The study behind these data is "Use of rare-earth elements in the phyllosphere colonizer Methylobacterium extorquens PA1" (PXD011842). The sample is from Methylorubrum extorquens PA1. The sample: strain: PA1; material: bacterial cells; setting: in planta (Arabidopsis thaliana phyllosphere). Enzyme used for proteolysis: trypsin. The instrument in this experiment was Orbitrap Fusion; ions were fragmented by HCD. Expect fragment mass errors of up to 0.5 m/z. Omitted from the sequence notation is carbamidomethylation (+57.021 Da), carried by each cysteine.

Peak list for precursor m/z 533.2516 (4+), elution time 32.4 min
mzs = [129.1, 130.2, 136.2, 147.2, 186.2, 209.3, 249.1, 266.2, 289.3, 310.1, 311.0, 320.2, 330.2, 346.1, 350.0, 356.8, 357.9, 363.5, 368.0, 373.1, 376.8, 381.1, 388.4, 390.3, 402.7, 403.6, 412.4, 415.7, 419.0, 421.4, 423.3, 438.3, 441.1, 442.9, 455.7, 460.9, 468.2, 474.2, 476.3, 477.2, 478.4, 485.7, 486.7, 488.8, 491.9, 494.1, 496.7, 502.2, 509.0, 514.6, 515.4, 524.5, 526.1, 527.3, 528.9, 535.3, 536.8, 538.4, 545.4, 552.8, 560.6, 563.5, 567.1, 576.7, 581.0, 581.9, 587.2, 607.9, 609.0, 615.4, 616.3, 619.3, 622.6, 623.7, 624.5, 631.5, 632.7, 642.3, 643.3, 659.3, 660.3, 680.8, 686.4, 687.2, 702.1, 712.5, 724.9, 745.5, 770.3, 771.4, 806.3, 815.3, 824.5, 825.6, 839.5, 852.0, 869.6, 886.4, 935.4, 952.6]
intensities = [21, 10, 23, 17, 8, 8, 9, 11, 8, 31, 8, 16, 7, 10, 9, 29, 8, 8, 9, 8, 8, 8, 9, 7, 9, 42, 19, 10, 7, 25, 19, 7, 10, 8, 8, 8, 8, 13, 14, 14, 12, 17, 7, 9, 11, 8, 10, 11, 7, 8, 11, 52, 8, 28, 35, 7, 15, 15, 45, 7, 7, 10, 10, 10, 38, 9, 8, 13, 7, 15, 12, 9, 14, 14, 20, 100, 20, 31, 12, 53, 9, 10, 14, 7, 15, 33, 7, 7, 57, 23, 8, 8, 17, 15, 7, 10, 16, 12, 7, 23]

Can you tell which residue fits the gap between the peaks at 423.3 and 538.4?
Spacing 115.1 -> aspartate (D), residue mass 115.0.

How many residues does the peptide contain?
Residue count: 18.

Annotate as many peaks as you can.
129.1 (y_1-H2O), 136.2 (immonium Y), 147.2 (y_1), 310.1 (y_2), 423.3 (y_3), 527.3 (b_4), 528.9 (precursor-H2O^4), 538.4 (y_4), 545.4 (y_9^2), 581.0 (y_10^2), 631.5 (y_11^2), 642.3 (b_5), 643.3 (b_5 iso1), 770.3 (b_6), 771.4 (b_6 iso1), 824.5 (y_7), 952.6 (y_8)

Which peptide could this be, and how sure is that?
(-17.03)-QYHDDQVTAHKNATDLYK (99%)

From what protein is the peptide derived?
DUF305 domain-containing protein (BK022_13360, A0A1S1P4R1), residues 128 to 145.

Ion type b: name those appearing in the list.
b4, b5 and b6.